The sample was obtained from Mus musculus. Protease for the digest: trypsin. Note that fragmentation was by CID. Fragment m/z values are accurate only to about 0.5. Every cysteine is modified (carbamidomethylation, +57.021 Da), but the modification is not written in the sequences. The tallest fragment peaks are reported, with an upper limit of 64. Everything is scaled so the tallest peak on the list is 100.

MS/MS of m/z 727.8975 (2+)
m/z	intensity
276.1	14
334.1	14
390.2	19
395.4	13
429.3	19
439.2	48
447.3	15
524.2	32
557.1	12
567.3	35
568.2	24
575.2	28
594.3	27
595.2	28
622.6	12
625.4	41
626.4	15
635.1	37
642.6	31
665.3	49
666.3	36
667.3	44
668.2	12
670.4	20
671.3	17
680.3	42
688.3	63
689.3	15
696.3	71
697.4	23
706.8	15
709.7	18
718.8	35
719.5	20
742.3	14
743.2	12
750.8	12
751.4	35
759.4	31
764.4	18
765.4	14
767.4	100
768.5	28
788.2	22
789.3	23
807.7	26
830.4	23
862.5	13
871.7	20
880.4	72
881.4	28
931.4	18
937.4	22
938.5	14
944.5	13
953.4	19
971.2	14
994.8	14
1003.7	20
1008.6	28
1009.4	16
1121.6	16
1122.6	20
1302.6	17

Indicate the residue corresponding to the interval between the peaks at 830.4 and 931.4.
It works out to 101.0, which fits threonine (T) (residue mass 101.0).

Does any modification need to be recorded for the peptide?
Yes. Modification(s): oxidation on M3 and a heavy SILAC label on K13.

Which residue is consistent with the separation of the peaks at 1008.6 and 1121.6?
Gap of 113.0 observed, consistent with residue mass 113.1 for leucine or isoleucine (L/I).

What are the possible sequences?
SVM(+15.99)LQIAATELEK(+6.02)
Probability correct: 0.99

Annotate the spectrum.
524.2 is y4 | 625.4 is y5 | 696.3 is y6 | 767.4 is y7 | 880.4 is y8 | 1008.6 is y9 | 1121.6 is y10 | 635.1 is y11 2+ | 334.1 is b3 | 575.2 is b5 | 688.3 is b6 | 759.4 is b7 | 830.4 is b8 | 931.4 is b9 | 1302.6 is b12 | 862.5 is y8-H2O | 670.4 is b6-H2O | 742.3 is b7-NH3 | 718.8 is p-H2O 2+ | 626.4 is y5 isotope | 689.3 is b6 isotope | 697.4 is y6 isotope | 768.5 is y7 isotope | 881.4 is y8 isotope | 1009.4 is y9 isotope

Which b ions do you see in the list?
b3, b5, b6, b7, b8, b9 and b12.

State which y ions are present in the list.
y4, y5, y6, y7, y8, y9, y10 and y11.

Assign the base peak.
m/z 767.4 is labelled y7, which refers to the last 7 residues (AATELEK), charge 1+.